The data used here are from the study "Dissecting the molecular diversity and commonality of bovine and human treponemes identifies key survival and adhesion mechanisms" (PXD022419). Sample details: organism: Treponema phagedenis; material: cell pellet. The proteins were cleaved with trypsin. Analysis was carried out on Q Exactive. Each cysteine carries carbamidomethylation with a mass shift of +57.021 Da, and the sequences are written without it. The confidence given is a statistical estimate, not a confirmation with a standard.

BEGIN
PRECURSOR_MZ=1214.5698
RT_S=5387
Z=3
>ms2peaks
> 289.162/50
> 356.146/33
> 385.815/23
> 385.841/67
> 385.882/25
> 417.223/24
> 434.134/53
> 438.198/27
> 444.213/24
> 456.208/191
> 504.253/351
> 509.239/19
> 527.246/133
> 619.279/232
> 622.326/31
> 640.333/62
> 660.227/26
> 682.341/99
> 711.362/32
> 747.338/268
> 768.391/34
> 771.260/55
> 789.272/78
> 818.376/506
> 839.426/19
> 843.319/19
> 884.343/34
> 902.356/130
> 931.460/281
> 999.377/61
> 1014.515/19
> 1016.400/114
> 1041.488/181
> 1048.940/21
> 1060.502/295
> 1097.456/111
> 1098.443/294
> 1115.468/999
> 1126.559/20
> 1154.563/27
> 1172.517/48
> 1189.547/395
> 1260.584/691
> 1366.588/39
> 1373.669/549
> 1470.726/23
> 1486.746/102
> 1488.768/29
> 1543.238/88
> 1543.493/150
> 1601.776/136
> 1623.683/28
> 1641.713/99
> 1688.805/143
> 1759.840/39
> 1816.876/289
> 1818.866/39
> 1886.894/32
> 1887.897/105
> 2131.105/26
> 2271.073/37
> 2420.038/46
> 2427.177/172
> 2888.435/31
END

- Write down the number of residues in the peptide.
  35 residues long.

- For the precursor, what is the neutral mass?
  3640.688 Da, from (m/z − 1.00728) × 3.

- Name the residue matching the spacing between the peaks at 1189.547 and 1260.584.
  The match is alanine (A): gap 71.037, residue mass 71.037.

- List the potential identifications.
  TGCDPEELNVPTAADALAGASDIIAEEIAQDSQNR, probability 0.99

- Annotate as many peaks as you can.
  [(289.162, "y2"), (417.223, "y3"), (504.253, "y4"), (619.279, "y5"), (747.338, "y6"), (818.376, "y7"), (931.460, "y8"), (1060.502, "y9"), (1189.547, "y10"), (1260.584, "y11"), (1373.669, "y12"), (1486.746, "y13"), (1601.776, "y14"), (1688.805, "y15"), (1759.840, "y16"), (1816.876, "y17"), (1887.897, "y18"), (434.134, "b4"), (660.227, "b6"), (789.272, "b7"), (902.356, "b8"), (1016.400, "b9"), (1115.468, "b10"), (1641.713, "b16"), (1172.517, "y10-NH3"), (771.260, "b7-H2O"), (884.343, "b8-H2O"), (999.377, "b9-NH3"), (1097.456, "b10-H2O"), (1098.443, "b10-NH3"), (1366.588, "b13-H2O"), (1623.683, "b16-H2O"), (356.146, "int(PEE)"), (456.208, "int(PTAAD)"), (527.246, "int(PTAADA)"), (682.341, "int(PEELNV)")]

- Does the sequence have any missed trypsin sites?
  No missed cleavages.